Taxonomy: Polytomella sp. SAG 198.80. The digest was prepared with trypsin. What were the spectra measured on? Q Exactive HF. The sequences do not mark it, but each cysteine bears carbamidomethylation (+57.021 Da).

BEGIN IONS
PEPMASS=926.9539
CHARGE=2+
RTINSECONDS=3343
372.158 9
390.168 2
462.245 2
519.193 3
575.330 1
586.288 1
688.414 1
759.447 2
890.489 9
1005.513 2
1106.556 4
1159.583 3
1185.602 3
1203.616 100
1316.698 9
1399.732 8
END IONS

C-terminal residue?
Arginine, i.e. R.

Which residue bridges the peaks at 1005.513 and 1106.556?
They sit 101.043 apart, and that matches threonine (T) (residue mass 101.048).

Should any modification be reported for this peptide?
Yes. On the peptide: oxidation on M3 and oxidation on M4.

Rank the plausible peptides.
ELM[+15.9949]M[+15.9949]LPTDMALLWTR, very strong

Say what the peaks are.
y3 = 462.245, y4 = 575.330, y5 = 688.414, y6 = 759.447, y7 = 890.489, y8 = 1005.513, y9 = 1106.556, y10 = 1203.616, y11 = 1316.698, b3 = 390.168, y10-H2O = 1185.602, y12-CH4SO = 1399.732, b3-H2O = 372.158, b4-H2O = 519.193, b5-CH4SO = 586.288

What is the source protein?
Cytochrome c peroxidase, mitochondrial (PPAR00522_LOCUS15961, A0A7S0V7B4, Polytomella parva), residues 316 to 330.

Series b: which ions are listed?
b3.